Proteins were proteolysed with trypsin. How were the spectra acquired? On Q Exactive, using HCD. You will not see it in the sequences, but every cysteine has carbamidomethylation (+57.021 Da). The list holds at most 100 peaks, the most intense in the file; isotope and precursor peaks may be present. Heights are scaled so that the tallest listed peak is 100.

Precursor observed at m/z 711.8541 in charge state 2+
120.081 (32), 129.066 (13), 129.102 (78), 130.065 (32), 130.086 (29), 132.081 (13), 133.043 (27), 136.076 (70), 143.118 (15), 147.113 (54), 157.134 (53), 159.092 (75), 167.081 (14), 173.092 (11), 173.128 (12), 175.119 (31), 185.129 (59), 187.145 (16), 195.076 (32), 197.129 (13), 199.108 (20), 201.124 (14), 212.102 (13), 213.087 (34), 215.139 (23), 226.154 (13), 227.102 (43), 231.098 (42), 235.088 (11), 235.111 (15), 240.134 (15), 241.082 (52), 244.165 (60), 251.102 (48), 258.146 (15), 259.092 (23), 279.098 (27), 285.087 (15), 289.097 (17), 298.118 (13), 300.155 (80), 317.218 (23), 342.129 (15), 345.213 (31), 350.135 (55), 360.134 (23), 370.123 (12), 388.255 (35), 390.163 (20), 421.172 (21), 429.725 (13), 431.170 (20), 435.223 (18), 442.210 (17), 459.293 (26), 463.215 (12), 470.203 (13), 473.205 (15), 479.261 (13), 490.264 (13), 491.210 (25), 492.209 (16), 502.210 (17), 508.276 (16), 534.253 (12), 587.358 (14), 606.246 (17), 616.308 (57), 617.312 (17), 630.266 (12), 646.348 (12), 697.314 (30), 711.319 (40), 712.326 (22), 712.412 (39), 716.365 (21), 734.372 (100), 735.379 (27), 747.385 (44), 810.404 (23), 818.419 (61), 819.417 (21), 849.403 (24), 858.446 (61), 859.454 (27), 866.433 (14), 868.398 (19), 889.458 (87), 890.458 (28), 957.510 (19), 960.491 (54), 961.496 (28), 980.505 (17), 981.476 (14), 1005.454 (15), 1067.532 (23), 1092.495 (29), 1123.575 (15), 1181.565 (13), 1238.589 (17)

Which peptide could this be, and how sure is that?
- LADYAAACQAAGIK | secure

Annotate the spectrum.
129.102 y1-H2O, 130.086 y1-NH3, 133.043 immonium C(cam), 136.076 immonium Y, 147.113 y1, 157.134 a2, 185.129 b2, 300.155 b3, 317.218 y3, 350.135 internal ADY, 360.134 internal ACQ, 388.255 y4, 421.172 internal ADYA, 431.170 internal AACQ, 435.223 a4, 459.293 y5, 463.215 b4, 534.253 b5, 587.358 y6, 747.385 y7, 818.419 y8, 819.417 y8 isotope, 889.458 y9, 890.458 y9 isotope, 960.491 y10, 961.496 y10 isotope, 1238.589 y12